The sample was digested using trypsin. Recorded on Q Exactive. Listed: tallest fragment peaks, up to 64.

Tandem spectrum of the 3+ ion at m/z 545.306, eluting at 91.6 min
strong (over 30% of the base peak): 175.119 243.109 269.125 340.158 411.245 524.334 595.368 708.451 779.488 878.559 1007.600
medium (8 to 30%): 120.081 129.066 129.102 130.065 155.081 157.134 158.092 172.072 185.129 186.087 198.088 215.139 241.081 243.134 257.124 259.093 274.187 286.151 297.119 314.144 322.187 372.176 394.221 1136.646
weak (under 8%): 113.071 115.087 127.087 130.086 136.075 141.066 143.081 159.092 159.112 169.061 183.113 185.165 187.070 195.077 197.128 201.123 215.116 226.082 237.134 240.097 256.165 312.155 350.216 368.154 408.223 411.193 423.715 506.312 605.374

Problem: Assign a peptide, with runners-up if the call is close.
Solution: AGNAALEEVALALHVR
Match probability: 99%

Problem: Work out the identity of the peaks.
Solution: 779.488 y7, 595.368 y5, 708.451 y6, 175.119 y1, 524.334 y4, 243.109 b3, 411.245 y3, 878.559 y8, 1007.600 y9, 243.134 int(LE), 157.134 int(AL-CO), 185.129 int(AL), 215.139 int(LE-CO), 297.119 b4-NH3, 158.092 y1-NH3, 1136.646 y10, 129.066 b2, 259.093 int(EE), 241.081 int(EE-H2O), 172.072 int(GN), 372.176 int(LEE), 286.151 a4, 394.221 y3-NH3, 186.087 int(NA), 274.187 y2, 322.187 int(ALH), 314.144 b4, 257.124 int(NAA), 368.154 b5-NH3, 256.165 int(AAL), 226.082 b3-NH3, 215.116 a3, 237.134 int(HV), 115.087 int(AA-CO), 350.216 int(LHV), 143.081 int(AA)

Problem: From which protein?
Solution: 2-isopropylmalate synthase (leuA, A0A0B6AII9), residues 235 to 250.

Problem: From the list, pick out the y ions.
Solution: y1, y2, y3, y4, y5, y6, y7, y8, y9 and y10.

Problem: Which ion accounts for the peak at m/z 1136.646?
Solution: m/z 1136.646: y10, the last 10 residues (EEVALALHVR), charge 1+.